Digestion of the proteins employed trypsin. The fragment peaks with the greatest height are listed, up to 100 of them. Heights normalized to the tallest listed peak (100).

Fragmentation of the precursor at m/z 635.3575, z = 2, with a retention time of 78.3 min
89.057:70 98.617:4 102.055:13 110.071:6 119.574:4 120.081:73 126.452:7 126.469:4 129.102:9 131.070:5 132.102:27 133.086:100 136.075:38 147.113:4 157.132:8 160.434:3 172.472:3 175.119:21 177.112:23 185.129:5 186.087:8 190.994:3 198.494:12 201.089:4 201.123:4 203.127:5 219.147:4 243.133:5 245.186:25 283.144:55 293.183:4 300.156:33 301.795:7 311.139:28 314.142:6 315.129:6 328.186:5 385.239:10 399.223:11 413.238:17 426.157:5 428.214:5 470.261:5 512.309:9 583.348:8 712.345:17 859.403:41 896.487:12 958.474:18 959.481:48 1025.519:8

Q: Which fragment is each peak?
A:
- 102.055: Imm-E
- 132.102: y1
- 157.132: a2
- 185.129: b2
- 245.186: y2
- 300.156: b3
- 413.238: b4
- 512.309: b5
- 583.348: b6
- 896.487: b9
- 1025.519: b10

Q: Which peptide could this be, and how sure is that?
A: LADLVAQNAEIL (0.99)

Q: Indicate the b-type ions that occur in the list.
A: b2, b3, b4, b5, b6, b9 and b10.

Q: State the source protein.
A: aldehyde dehydrogenase (NAD(+)) (SMACR_06449, A0A8S8ZH80), residues 137 to 148.